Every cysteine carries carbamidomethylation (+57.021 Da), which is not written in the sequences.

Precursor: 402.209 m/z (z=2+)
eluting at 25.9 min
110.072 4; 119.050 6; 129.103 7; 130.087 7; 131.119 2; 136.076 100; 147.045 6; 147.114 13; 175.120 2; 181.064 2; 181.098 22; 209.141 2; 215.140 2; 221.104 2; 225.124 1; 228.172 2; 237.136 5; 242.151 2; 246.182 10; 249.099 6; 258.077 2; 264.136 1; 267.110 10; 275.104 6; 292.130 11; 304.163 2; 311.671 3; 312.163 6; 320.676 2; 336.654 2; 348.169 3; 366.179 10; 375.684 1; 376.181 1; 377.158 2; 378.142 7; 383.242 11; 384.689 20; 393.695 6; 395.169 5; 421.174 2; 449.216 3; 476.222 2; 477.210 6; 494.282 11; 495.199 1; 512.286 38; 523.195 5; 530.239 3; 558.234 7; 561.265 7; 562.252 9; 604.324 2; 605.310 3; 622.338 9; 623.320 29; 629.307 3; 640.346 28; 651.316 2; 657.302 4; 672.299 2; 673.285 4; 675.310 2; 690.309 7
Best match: YQEHVK (prob. 0.98)
PTMs: none; Monoisotopic mass: 802.3974 Da; Intensity explained: 71%; Bond coverage: 5 of 5; Order not fixed by the main ion series: none
Labelled peaks:
  110.07 H immonium
  129.10 y1-H2O
  130.09 y1-NH3
  136.08 Y immonium
  147.11 y1
  209.14 int HV-CO
  228.17 y2-H2O
  237.14 int HV
  246.18 y2
  249.10 int EH-H2O
  264.14 a2
  267.11 int EH
  275.10 b2-NH3
  292.13 b2
  311.67 y5-H2O²⁺
  312.16 y5-NH3²⁺
  320.68 y5²⁺
  348.17 int EHV-H2O
  366.18 int EHV
  377.16 int QEH-H2O
  383.24 y3
  393.70 parent-NH3²⁺
  395.17 int QEH
  421.17 b3
  512.29 y4
  530.24 a4
  558.23 b4
  622.34 y5-H2O
  623.32 y5-NH3
  629.31 a5
  640.35 y5
  657.30 b5

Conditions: The sample comes from Homo sapiens. MS2 fragmentation method: HCD.